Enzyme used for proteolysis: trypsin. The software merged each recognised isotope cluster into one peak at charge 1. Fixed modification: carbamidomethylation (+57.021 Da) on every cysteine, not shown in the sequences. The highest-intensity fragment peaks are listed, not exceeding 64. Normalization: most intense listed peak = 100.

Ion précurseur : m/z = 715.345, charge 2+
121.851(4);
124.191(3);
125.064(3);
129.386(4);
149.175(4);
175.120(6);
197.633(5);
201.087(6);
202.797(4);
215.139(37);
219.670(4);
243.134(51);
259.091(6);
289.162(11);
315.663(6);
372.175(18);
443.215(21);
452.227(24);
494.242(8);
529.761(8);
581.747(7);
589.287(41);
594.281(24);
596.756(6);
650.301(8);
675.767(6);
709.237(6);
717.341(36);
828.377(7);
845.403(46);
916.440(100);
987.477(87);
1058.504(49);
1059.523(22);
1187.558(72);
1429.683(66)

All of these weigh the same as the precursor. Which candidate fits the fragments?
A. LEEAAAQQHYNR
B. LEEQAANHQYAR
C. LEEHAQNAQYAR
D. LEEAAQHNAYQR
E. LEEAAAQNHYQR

A, which is LEEAAAQQHYNR.

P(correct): 0.99
Interpreted peaks: y1 at 175.120, internal EA at 201.087, a2 at 215.139, b2 at 243.134, internal EE at 259.091, y2 at 289.162, b3 at 372.175, b4 at 443.215, y3 at 452.227, y8²⁺ at 494.242, y9²⁺ at 529.761, y4 at 589.287, y10²⁺ at 594.281, y5 at 717.341, y6-NH3 at 828.377, y6 at 845.403, y7 at 916.440, y8 at 987.477, y9 at 1058.504, y10 at 1187.558, p at 1429.683